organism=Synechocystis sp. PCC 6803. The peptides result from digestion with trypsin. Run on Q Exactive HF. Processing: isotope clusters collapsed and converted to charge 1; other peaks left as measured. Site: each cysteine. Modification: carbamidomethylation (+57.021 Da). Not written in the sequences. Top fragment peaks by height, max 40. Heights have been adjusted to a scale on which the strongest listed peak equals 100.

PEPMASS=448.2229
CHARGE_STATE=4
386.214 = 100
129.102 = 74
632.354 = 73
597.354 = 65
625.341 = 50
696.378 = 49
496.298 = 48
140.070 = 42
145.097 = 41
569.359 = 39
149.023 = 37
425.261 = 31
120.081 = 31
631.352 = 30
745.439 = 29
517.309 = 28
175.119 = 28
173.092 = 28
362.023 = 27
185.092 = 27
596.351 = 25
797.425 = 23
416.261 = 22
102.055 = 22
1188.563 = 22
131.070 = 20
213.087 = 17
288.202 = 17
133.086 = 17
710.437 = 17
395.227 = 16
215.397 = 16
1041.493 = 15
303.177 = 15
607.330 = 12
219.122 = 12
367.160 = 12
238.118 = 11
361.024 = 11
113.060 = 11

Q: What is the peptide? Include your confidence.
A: ETATAKFDETAEAHIR, confident, 99%

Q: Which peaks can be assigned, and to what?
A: a1 = 102.055, immonium F = 120.081, y1 = 175.119, b2-H2O = 213.087, y2 = 288.202, y3 = 425.261, y4 = 496.298, y5-H2O = 607.330, y5 = 625.341, y6 = 696.378, y7 = 797.425, y9 = 1041.493, y10 = 1188.563